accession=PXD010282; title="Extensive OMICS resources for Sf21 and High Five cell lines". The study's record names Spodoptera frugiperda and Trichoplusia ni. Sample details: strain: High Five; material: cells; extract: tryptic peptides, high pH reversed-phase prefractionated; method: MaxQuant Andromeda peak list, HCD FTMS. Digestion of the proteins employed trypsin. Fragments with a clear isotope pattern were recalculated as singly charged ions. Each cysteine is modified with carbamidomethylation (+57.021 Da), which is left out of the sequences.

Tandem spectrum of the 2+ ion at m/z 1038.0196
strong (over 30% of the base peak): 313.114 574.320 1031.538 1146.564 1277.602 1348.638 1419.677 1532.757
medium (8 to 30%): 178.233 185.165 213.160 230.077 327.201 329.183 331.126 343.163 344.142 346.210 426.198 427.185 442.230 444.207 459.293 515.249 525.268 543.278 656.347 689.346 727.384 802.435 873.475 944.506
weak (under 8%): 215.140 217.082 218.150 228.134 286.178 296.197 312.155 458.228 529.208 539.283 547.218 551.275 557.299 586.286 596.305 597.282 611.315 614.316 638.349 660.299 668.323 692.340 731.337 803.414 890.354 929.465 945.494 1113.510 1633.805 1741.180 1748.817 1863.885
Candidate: VINDTLAAMDSAALDDLQAK (confidence 99%)
PTMs: none
Elemental formula: C87H147N23O33S
Explained intensity: 82%
Backbone bonds with an ion: 17 of 19
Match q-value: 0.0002
Species: Trichoplusia ni
Measured neutral mass: 2074.025 Da
Residues whose order the peaks leave open: V1-I2, A19-K20
Peak labels: 218.150 y2 +AK, 346.210 y3 +Q, 459.293 y4 +L, 574.320 y5 +D, 689.346 y6 +D, 802.435 y7 +L, 873.475 y8 +A, 944.506 y9 +A, 1031.538 y10 +S, 1146.564 y11 +D, 1277.602 y12 +M, 1348.638 y13 +A, 1419.677 y14 +A, 1532.757 y15 +L, 1633.805 y16 +T, 213.160 b2 +VI, 327.201 b3 +N, 442.230 b4 +D, 543.278 b5 +T, 329.183 y3-NH3, 557.299 y5-NH3, 525.268 b5-H2O, 638.349 b6-H2O, 185.165 a2, 215.140 int TL, 217.082 int DT, 228.134 int IN, 230.077 int ND, 286.178 int TLA, 313.114 int NDT-H2O, 331.126 int NDT, 343.163 int IND, 344.142 int LDD, 444.207 int INDT